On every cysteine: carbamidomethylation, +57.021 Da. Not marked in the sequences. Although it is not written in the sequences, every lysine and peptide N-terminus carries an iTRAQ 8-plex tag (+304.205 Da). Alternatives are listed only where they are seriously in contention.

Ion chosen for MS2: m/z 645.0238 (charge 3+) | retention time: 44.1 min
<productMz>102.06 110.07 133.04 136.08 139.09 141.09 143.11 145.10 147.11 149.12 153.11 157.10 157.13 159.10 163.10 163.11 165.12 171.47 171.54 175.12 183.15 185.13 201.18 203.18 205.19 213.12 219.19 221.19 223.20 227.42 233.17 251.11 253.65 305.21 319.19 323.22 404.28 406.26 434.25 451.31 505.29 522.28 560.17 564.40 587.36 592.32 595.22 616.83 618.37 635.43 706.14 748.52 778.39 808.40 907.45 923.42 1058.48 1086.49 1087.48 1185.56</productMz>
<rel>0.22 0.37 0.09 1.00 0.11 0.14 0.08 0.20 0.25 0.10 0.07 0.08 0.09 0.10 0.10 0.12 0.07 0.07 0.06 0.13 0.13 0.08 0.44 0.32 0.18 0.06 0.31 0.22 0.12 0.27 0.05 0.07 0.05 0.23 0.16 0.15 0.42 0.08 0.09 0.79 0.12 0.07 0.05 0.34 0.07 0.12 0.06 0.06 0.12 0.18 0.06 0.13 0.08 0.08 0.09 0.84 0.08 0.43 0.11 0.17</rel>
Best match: TGESEDYVLALK
P(correct): 99%
PTMs: only the fixed ones
Explained intensity: 43%
Bonds covered: 9 of 11
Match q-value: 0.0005
Residues the ladder does not order: G2-E3, S4-E5
Fragment annotation: 451.31 (y(1)), 564.40 (y(2)), 635.43 (y(3)), 748.52 (y(4)), 406.26 (b(1)), 592.32 (b(3)), 808.40 (b(5)), 923.42 (b(6)), 1086.49 (b(7)), 1185.56 (b(8)), 1058.48 (a(7)), 102.06 (imm(E)), 136.08 (imm(Y)), 305.21 (whole tag)

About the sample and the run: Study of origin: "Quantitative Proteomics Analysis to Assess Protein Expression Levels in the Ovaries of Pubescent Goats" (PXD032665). Sample: Capra hircus. Experimental condition: strain: Anhui white goat; material: ovary; itraq mix: prepubertal and pubertal ovaries. The digest was prepared with trypsin. Acquisition instrument: Q Exactive HF.